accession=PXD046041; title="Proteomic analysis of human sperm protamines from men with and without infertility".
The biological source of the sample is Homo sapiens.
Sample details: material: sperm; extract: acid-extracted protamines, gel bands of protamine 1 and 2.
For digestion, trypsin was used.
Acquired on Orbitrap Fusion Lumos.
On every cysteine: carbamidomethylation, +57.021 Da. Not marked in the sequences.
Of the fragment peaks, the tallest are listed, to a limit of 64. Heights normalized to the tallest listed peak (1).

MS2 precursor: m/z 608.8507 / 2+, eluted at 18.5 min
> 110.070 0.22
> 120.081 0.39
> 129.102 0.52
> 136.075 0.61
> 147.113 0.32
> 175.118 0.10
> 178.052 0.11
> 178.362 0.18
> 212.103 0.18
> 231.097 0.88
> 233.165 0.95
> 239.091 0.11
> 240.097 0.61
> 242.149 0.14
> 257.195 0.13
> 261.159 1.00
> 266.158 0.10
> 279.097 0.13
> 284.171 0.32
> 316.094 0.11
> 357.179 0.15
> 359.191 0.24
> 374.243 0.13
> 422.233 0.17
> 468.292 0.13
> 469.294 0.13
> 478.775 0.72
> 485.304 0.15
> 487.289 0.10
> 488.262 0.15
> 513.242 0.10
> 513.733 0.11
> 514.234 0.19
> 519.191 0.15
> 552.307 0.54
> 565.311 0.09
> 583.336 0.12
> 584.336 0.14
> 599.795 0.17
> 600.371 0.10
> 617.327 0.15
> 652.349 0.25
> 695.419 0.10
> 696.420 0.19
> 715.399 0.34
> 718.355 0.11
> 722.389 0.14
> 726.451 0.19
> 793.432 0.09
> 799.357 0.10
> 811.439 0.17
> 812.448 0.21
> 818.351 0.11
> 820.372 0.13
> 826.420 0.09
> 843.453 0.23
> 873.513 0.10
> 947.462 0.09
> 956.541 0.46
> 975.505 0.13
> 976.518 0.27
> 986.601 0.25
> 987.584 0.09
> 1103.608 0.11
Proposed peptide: IFLQDIKKPD 0.99
PTMs: none | Calculated mass: 1215.6863 Da | Matched intensity: 49% | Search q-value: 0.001 | Organism: Homo sapiens | Measured neutral mass: 1215.687 Da | Cleavage: one end was not made by the enzyme
Fragment annotation:
261.159	b2+
233.165	a2+
231.097	y2+
478.775	y8++
552.307	y9++
956.541	y8+
120.081	immonium F
715.399	y6+
986.601	b8+
359.191	y3+
843.453	y7+
422.233	y7++
357.179	int. LQD
485.304	int. DIKK
617.327	b5+
242.149	int. LQ
374.243	b3+
257.195	int. KK
1103.608	y9+
600.371	y5+
487.289	y4+
826.420	y7-NH3+